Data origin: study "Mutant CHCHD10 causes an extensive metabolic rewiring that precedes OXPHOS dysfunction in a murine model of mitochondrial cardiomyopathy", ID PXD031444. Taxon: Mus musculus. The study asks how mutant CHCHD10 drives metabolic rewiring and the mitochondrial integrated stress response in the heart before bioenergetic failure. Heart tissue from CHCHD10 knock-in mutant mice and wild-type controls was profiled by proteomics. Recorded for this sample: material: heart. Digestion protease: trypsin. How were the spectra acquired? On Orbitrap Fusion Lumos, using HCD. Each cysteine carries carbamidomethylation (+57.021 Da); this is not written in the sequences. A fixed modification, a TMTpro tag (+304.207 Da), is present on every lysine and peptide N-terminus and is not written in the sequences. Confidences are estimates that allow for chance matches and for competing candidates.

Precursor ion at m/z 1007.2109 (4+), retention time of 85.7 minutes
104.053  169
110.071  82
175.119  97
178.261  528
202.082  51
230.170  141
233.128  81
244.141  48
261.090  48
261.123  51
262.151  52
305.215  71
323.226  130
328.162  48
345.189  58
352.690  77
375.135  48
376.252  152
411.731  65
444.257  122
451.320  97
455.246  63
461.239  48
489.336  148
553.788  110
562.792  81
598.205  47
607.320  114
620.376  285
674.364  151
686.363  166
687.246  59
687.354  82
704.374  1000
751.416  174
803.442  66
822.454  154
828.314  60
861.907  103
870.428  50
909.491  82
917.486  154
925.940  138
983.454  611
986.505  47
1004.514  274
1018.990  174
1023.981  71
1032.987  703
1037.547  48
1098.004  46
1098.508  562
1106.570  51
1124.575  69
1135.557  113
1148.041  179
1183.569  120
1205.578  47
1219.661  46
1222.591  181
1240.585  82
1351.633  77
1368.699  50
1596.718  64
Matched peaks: {"175.119": "y1 +R", "262.151": "y2 +S", "328.162": "y5^2+ +YVM", "1183.569": "y10", "376.252": "b1 +A", "489.336": "b2 +I", "620.376": "b3 +M", "751.416": "b4 +M", "822.454": "b5 +A", "909.491": "b6 +S", "1037.547": "b7 +Q", "1124.575": "b8 +S", "1368.699": "b10 +LM", "861.907": "b13^2+ +CGH", "925.940": "b14^2+ +Q", "983.454": "b15^2+ +D", "1032.987": "b16^2+ +V", "1098.508": "b17^2+ +M", "1148.041": "b18^2+ +V", "1240.585": "b21^2+ +AGG", "244.141": "y2-18", "1596.718": "y15-64", "1106.570": "b8-18", "1219.661": "b9-18", "1023.981": "b16-18^2+", "202.082": "int SN", "233.128": "int PY-28", "261.123": "int PY", "104.053": "imm M", "110.071": "imm H", "305.215": "intact tag"}
Matches:
  AIMMASQSLMCGHQDVMVAGGM[Oxidation]ESMSNVPYVMSR (50%)
  AIMMASQSLMCGHQDVMVAGGMESM[Oxidation]SNVPYVMSR (30%)
  AIMMASQSLMCGHQDVMVAGGMESMSNVPYVM[Oxidation]SR (20%)
From protein: Acetyl-CoA acetyltransferase, mitochondrial (Acat1, Q8QZT1)
Residues: 129-162
Measured neutral mass: 4024.814 Da